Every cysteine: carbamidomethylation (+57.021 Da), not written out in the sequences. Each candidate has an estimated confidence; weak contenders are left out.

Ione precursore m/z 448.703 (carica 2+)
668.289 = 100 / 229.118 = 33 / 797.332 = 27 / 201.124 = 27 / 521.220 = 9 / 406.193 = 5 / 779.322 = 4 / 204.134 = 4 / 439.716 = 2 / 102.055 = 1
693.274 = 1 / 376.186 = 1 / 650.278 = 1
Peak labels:
| m/z | ion |
|---|---|
| 204.134 | y2 +GK |
| 406.193 | y4 +SD |
| 521.220 | y5 +D |
| 668.289 | y6 +F |
| 797.332 | y7 +E |
| 229.118 | b2 +VE |
| 376.186 | b3 +F |
| 693.274 | b6 +DSD |
| 650.278 | y6-H2O |
| 779.322 | y7-H2O |
| 201.124 | a2 |
| 102.055 | imm. E |
Call: VEFDSDGK - 99%
Mods: none
Chemical formula: C38H57N9O16
Calculated monoisotopic mass: 895.3923 Da
Backbone bonds with an ion: 5 of 7
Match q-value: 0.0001
Stretches of unproven order: S5-D6, G7-K8

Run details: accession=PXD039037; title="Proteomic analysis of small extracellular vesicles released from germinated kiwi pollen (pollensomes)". Species: Actinidia chinensis. Recorded for this sample: material: extracellular vesicles from pollen; treatment: germinated pollen; medium: germination medium (10% sucrose, boric acid, calcium nitrate). Enzyme used for proteolysis: trypsin. Note that the instrument was TripleTOF 6600.